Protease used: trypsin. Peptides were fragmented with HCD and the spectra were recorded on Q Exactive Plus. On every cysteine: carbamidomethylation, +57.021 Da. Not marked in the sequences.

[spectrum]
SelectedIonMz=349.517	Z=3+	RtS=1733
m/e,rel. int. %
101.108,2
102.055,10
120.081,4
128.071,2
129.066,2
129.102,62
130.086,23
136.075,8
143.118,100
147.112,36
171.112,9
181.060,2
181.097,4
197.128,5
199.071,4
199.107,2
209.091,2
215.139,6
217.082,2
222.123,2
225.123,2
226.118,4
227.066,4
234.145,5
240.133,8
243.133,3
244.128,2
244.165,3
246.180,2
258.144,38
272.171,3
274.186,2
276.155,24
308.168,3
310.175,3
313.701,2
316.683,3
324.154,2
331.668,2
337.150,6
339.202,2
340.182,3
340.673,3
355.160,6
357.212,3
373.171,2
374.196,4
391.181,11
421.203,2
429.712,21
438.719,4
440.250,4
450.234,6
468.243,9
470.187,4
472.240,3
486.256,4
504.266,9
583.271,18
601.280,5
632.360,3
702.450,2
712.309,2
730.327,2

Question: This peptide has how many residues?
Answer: Residues: 9.

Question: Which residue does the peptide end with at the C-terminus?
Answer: K, that is, lysine.

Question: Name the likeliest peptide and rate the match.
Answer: GLEDKIDEK
Posterior probability: 99%
Other possibilities: -

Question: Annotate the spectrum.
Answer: 143.12 (a(2)); 129.10 (y(1)-H2O); 258.14 (y(2)-H2O); 147.11 (y(1)); 276.16 (y(2)); 130.09 (y(1)-NH3); 429.71 (y(7)-H2O²⁺); 391.18 (y(3)); 102.06 (imm(E)); 504.27 (y(4)); 171.11 (b(2)); 215.14 (LE-CO internal); 438.72 (y(7)²⁺); 374.20 (y(6)²⁺); 486.26 (y(4)-H2O); 357.21 (DKI internal); 316.68 (y(5)²⁺); 472.24 (DKID internal); 632.36 (y(5)); 308.17 (y(5)-NH3²⁺); 243.13 (LE internal); 244.13 (DK internal); 101.11 (imm(K)); 225.12 (LE-H2O internal); 373.17 (y(3)-H2O)

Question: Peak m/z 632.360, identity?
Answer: The peak at m/z 632.360 belongs to y(5), i.e. the last 5 residues (KIDEK), charge 1+.

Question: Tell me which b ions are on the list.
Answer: b2.